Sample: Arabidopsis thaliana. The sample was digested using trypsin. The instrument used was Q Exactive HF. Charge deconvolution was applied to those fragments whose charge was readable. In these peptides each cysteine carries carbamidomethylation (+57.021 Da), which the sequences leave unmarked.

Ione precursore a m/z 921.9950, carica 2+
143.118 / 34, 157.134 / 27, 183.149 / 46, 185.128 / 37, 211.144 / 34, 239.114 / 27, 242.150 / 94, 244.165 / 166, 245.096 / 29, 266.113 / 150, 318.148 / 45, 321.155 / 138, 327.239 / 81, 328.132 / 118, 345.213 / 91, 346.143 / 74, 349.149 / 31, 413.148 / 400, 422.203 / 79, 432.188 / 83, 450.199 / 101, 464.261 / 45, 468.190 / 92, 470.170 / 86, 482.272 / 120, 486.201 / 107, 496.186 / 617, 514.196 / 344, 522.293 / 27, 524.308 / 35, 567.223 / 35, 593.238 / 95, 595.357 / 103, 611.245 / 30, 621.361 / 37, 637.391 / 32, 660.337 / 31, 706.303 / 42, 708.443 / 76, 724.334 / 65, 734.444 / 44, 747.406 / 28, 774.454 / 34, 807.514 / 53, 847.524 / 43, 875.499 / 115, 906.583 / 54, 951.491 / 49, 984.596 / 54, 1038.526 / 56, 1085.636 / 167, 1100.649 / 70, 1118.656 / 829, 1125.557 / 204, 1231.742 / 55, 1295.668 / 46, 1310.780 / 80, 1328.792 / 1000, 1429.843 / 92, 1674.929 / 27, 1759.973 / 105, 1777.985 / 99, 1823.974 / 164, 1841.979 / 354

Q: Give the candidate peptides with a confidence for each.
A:
- QGPMTPLPDVVIIHTPK | 90%

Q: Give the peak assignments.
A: 244.165: y2+; 266.113: b3-NH3+; 345.213: y3+; 464.261: y4-H2O+; 482.272: y4+; 522.293: PLPDV internal; 524.308: PDVVI internal; 595.357: y5+; 621.361: PLPDVV internal; 637.391: PDVVII internal; 708.443: y6+; 807.514: y7+; 906.583: y8+; 1100.649: y10-H2O+; 1118.656: y10+; 1231.742: y11+; 1310.780: y12-H2O+; 1328.792: y12+; 1429.843: y13+

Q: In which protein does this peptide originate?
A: Small ribosomal subunit protein uS3x (RPS3C, Q9FJA6), residues 198 to 214 (shared; other genes: 1).

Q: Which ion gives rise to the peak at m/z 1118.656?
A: Assignment for m/z 1118.656: y10+, i.e. the last 10 residues (PDVVIIHTPK), charge 1+.

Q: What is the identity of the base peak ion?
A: The ion observed at m/z 1328.792 is y12+. It represents the last 12 residues (PLPDVVIIHTPK), charge 1+.